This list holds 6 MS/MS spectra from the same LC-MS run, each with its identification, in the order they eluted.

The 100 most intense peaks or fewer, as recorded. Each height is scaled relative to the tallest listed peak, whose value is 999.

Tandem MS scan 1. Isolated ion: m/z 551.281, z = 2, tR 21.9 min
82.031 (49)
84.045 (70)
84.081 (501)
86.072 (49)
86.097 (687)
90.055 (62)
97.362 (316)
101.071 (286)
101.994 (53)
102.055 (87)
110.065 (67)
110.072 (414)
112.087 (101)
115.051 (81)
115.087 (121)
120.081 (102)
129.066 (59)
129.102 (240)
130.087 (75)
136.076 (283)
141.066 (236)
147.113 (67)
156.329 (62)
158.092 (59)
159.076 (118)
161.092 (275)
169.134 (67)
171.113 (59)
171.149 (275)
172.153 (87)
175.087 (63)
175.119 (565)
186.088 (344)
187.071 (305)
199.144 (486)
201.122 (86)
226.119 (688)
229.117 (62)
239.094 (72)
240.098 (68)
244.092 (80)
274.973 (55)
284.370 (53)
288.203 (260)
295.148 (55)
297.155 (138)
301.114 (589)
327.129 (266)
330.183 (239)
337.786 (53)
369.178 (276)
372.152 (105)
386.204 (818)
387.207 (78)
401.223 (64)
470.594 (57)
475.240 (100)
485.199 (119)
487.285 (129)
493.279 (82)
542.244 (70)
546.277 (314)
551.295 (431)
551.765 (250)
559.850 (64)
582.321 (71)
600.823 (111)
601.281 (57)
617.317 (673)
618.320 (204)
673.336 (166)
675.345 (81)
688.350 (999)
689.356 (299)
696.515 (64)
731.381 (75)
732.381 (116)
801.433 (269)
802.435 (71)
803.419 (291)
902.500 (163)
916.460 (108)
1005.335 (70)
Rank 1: GGADLAAAYHR
Estimated probability: 90%
Measured neutral mass: 1100.547 Da
Residues the ladder does not order: Y9-H10
Labelled peaks:
  86.097 immonium L/I
  110.072 immonium H
  112.087 immonium R-NH3
  115.051 b2
  136.076 immonium Y
  158.092 a3
  175.119 y1
  186.088 b3
  244.092 GAD internal
  295.148 y2-NH3
  301.114 b4
  401.223 y7++
  475.240 y3
  546.277 y4
  617.317 y5
  618.320 y5 isotope
  688.350 y6
  689.356 y6 isotope
  801.433 y7
  802.435 y7 isotope
  916.460 y8

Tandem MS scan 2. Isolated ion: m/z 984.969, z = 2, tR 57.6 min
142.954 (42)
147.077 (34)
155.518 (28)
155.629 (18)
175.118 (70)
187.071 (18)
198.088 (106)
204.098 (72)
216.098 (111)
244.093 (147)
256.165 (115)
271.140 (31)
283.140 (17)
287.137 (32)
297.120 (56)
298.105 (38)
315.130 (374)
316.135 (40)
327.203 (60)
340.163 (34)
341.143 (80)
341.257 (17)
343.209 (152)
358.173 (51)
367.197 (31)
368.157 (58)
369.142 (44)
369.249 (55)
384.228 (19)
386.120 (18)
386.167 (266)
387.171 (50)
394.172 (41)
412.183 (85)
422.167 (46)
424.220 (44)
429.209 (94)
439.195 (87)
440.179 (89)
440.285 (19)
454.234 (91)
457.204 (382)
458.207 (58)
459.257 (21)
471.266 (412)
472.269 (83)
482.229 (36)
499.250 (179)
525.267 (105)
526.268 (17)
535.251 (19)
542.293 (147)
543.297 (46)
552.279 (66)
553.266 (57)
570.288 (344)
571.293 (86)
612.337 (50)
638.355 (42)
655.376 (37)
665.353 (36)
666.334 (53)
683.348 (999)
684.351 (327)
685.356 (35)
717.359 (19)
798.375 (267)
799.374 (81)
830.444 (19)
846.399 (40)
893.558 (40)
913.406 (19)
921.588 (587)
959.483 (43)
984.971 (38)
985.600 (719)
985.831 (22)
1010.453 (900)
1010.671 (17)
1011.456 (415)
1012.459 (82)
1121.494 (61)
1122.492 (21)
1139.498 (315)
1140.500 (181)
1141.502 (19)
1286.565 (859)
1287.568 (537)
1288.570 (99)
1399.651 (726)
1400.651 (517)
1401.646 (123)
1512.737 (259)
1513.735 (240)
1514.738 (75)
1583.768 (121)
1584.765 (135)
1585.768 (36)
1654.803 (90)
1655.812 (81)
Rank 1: AN[Deamidated]QAAIIFEPDDPDQPAR
Estimated probability: 98%
Measured neutral mass: 1967.923 Da
Residues the ladder does not order: A1-N2, I7-F8, P13-D14, P16-A17
Labelled peaks:
  175.118 y1
  187.071 b2
  216.098 N[Deamidated]Q-CO internal
  244.093 N[Deamidated]Q internal
  256.165 AAI internal
  271.140 QAA internal
  287.137 a3
  297.120 b3-H2O
  298.105 b3-NH3
  315.130 b3
  316.135 b3 isotope
  341.143 PDQ internal
  343.209 y3
  358.173 a4
  368.157 b4-H2O
  369.142 b4-NH3
  369.249 AAII internal
  386.167 b4
  387.171 b4 isotope
  412.183 DQPA internal
  429.209 a5
  439.195 b5-H2O
  440.179 b5-NH3
  457.204 b5
  458.207 b5 isotope
  471.266 y4
  472.269 y4 isotope
  542.293 a6
  543.297 a6 isotope
  552.279 b6-H2O
  553.266 b6-NH3
  570.288 b6
  571.293 b6 isotope
  683.348 y6
  684.351 y6 isotope
  685.356 y6 2nd isotope
  798.375 y7
  799.374 y7 isotope
  830.444 b8
  913.406 y8
  959.483 b9
  984.971 prec++
  1010.453 y9
  1011.456 y9 isotope
  1012.459 y9 2nd isotope
  1121.494 y10-H2O
  1122.492 y10-H2O isotope
  1139.498 y10
  1140.500 y10 isotope
  1141.502 y10 2nd isotope
  1399.651 y12
  1400.651 y12 isotope
  1401.646 y12 2nd isotope
  1512.737 y13
  1513.735 y13 isotope
  1514.738 y13 2nd isotope
  1583.768 y14
  1584.765 y14 isotope
  1585.768 y14 2nd isotope
  1654.803 y15
  1655.812 y15 isotope

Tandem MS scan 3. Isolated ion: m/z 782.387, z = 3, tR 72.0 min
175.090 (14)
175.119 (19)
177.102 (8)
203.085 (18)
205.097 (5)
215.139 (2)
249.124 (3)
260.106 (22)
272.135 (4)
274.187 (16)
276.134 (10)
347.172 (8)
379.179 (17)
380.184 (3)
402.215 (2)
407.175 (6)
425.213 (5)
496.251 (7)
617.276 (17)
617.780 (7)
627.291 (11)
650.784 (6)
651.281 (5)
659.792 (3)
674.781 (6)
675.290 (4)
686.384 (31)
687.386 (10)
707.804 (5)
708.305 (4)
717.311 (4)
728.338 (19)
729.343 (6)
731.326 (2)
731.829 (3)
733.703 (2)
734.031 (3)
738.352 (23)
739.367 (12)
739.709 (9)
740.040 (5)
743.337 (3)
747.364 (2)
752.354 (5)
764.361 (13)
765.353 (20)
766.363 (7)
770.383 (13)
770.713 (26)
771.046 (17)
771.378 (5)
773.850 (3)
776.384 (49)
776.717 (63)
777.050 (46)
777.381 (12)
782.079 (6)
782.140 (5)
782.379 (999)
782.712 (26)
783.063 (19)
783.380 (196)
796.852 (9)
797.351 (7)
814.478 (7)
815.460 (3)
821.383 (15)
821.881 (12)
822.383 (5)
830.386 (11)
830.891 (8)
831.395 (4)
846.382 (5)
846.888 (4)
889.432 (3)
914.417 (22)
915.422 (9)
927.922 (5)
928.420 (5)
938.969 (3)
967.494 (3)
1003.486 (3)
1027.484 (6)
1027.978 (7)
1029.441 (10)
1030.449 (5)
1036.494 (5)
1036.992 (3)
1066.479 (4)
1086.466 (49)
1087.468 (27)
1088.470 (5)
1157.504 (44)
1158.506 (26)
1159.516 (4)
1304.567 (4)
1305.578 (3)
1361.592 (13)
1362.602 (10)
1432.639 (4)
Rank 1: EPIEVFHEALDNVKPSVEVR with a calcium ion in place of two protons (+37.947 Da); the site is not settled
Estimated probability: 90%
Measured neutral mass: 2344.139 Da
Labelled peaks:
  175.119 y1
  274.187 y2
  650.784 b11-H2O++
  651.281 b11-H2O++ isotope
  659.792 b11++
  686.384 y6
  687.386 y6 isotope
  707.804 b12-H2O++
  708.305 b12-H2O++ isotope
  738.352 y13-H2O++
  747.364 y13++
  776.384 prec-H2O+++
  776.717 prec-H2O+++ isotope
  777.050 prec-H2O+++ 2nd isotope
  777.381 prec-H2O+++ 3rd isotope
  814.478 y7
  821.383 b14-H2O++
  821.881 b14-H2O++ isotope
  822.383 b14-H2O++ 2nd isotope
  830.386 b14++
  830.891 b14++ isotope
  831.395 b14++ 2nd isotope
  889.432 y15++
  938.969 y16++
  1003.486 y17++
  1027.484 b18-H2O++
  1027.978 b18-H2O++ isotope
  1036.494 b18++
  1036.992 b18++ isotope

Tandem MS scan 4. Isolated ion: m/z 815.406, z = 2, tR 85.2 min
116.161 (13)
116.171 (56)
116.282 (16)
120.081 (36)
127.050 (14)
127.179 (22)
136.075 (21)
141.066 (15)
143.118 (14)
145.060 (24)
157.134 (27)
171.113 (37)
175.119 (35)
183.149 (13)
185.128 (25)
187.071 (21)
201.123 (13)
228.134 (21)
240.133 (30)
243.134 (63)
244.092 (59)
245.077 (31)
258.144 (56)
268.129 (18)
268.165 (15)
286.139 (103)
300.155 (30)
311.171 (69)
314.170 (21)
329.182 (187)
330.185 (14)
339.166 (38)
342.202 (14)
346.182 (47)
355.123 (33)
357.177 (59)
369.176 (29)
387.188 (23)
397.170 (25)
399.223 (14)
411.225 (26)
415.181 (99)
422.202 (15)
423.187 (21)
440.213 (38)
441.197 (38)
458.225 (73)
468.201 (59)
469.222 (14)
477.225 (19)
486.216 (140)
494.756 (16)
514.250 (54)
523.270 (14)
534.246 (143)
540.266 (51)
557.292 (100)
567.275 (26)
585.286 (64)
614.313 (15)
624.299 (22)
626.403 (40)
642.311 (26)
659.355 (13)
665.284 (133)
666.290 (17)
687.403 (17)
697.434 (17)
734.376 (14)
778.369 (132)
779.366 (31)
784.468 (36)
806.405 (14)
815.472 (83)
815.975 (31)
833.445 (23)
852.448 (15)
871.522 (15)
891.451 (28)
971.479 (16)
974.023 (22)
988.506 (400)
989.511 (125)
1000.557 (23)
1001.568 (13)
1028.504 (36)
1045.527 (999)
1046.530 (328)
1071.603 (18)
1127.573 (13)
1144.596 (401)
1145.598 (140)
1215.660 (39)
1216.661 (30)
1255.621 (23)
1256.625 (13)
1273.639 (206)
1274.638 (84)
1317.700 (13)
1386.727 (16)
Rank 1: AN[Deamidated]GLEVGPILMGMGNR
Estimated probability: 98%
Measured neutral mass: 1628.797 Da
Residues the ladder does not order: A1-N2, G14-N15
Labelled peaks:
  143.118 GL-CO internal
  171.113 GL internal
  175.119 y1
  187.071 b2
  243.134 LE internal
  244.092 b3
  268.165 GPI internal
  286.139 N[Deamidated]GL internal
  300.155 GLE internal
  329.182 a4
  330.185 a4 isotope
  339.166 b4-H2O
  342.202 LEV internal
  346.182 y3
  357.177 b4
  399.223 GLEV internal
  415.181 N[Deamidated]GLE internal
  458.225 a5
  477.225 y4
  486.216 b5
  494.756 y9++
  523.270 y10++
  534.246 y5
  557.292 a6
  567.275 b6-H2O
  585.286 b6
  614.313 a7
  624.299 b7-H2O
  642.311 b7
  665.284 y6
  666.290 y6 isotope
  778.369 y7
  779.366 y7 isotope
  806.405 prec-H2O++
  852.448 b9
  891.451 y8
  971.479 y9-NH3
  988.506 y9
  989.511 y9 isotope
  1028.504 y10-NH3
  1045.527 y10
  1046.530 y10 isotope
  1127.573 y11-NH3
  1144.596 y11
  1145.598 y11 isotope
  1255.621 y12-H2O
  1256.625 y12-H2O isotope
  1273.639 y12
  1274.638 y12 isotope
  1386.727 y13

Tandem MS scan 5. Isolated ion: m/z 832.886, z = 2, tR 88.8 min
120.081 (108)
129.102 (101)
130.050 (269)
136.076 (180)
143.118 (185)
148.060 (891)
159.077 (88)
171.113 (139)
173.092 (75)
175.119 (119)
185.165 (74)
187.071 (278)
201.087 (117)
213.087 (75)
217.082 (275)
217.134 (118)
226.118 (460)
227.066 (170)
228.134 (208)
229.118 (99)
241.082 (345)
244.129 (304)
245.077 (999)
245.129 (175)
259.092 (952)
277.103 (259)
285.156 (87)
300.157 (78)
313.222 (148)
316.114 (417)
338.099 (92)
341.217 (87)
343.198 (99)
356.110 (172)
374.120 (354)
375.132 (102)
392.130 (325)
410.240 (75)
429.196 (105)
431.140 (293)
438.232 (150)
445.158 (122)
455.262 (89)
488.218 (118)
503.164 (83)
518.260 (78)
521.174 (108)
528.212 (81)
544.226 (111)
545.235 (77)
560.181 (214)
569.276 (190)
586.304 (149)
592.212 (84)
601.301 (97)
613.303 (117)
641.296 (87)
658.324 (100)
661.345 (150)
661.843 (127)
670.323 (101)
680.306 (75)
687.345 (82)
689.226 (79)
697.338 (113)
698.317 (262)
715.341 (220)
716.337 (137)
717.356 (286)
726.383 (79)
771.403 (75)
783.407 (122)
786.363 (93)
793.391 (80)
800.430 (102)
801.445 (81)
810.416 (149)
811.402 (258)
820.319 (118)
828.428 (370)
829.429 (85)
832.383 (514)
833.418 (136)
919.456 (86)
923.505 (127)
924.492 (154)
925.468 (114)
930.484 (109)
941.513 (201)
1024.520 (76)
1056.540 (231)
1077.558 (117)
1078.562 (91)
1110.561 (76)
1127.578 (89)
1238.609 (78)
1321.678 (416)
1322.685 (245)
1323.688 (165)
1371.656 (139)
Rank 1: GLGLNMELLDAEEEE via the M+3 peak
Estimated probability: 99%
Measured neutral mass: 1663.757 Da (M+3 peak)
Residues the ladder does not order: G1-L2
Labelled peaks:
  130.050 y1-H2O
  143.118 a2
  148.060 y1
  171.113 b2
  228.134 b3
  259.092 y2-H2O
  277.103 y2
  285.156 GLN internal
  300.157 LDA internal
  313.222 a4
  316.114 DAE internal
  341.217 b4
  375.132 NME internal
  429.196 LDAE internal
  438.232 b5-NH3
  445.158 DAEE internal
  455.262 b5
  488.218 LNME internal
  569.276 b6-NH3
  586.304 b6
  687.345 a7
  697.338 b7-H2O
  698.317 b7-NH3
  715.341 b7
  800.430 a8
  810.416 b8-H2O
  811.402 b8-NH3
  828.428 b8
  829.429 b8 isotope
  923.505 b9-H2O
  924.492 b9-NH3
  941.513 b9
  1056.540 b10
  1127.578 b11
  1238.609 b12-H2O

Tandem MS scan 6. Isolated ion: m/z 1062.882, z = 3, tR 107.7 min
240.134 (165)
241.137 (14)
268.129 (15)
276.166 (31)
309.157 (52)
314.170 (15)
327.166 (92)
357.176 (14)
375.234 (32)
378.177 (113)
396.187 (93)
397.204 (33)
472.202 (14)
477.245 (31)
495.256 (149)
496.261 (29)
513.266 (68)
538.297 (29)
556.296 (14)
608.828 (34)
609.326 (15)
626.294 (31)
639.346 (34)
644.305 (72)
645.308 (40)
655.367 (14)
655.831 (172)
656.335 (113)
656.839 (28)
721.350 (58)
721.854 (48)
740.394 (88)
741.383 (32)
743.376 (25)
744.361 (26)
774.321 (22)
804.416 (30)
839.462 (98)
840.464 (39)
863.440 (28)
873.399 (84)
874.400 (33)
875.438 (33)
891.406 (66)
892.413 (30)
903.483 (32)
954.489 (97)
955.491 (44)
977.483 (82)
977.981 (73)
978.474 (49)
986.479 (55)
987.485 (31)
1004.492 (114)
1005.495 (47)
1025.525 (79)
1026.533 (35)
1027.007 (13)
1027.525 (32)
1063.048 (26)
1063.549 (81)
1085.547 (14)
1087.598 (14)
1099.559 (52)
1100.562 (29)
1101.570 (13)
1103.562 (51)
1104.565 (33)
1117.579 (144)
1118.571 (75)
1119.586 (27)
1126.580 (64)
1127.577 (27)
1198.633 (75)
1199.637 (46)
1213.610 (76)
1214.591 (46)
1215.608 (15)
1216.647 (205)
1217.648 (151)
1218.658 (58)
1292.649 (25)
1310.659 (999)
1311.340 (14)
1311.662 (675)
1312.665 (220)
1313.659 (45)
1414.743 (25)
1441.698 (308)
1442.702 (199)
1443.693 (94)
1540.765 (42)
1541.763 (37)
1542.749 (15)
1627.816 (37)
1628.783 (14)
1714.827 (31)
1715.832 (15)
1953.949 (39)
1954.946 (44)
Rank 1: EALTFDDVLLVP[Oxidation]AASSVMPSTADVTTYVTR via the M+1 peak
Estimated probability: 90%
Measured neutral mass: 3185.624 Da (M+1 peak)
Residues the ladder does not order: E1-L3, T4-V8, P12-A14, T29-R30
Labelled peaks:
  276.166 y2
  314.170 b3
  357.176 PSTA internal
  375.234 y3
  397.204 b4-H2O
  472.202 PSTAD internal
  513.266 y9++
  538.297 y4
  639.346 y5
  655.831 y12++
  656.335 y12++ isotope
  656.839 y12++ 2nd isotope
  721.350 y13++
  721.854 y13++ isotope
  740.394 y6
  774.321 b7-H2O
  839.462 y7
  840.464 y7 isotope
  873.399 b8-H2O
  874.400 b8-H2O isotope
  891.406 b8
  892.413 b8 isotope
  954.489 y8
  955.491 y8 isotope
  986.479 b9-H2O
  987.485 b9-H2O isotope
  1004.492 b9
  1005.495 b9 isotope
  1025.525 y9
  1026.533 y9 isotope
  1099.559 b10-H2O
  1100.562 b10-H2O isotope
  1101.570 b10-H2O 2nd isotope
  1117.579 b10
  1126.580 y10
  1127.577 y10 isotope
  1198.633 b11-H2O
  1199.637 b11-H2O isotope
  1213.610 y11
  1216.647 b11
  1217.648 b11 isotope
  1218.658 b11 2nd isotope
  1292.649 y12-H2O
  1310.659 y12
  1311.662 y12 isotope
  1312.665 y12 2nd isotope
  1313.659 y12 3rd isotope
  1441.698 y13
  1442.702 y13 isotope
  1443.693 y13 2nd isotope
  1540.765 y14
  1541.763 y14 isotope
  1714.827 y16
  1715.832 y16 isotope

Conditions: The sample comes from Paracoccus denitrificans SD1. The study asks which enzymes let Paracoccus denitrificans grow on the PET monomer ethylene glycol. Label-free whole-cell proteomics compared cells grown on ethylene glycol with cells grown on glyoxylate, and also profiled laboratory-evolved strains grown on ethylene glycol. Experimental condition: material: cells. Proteins were subjected to digestion with trypsin. Instrument and fragmentation method: Orbitrap Exploris 480, HCD.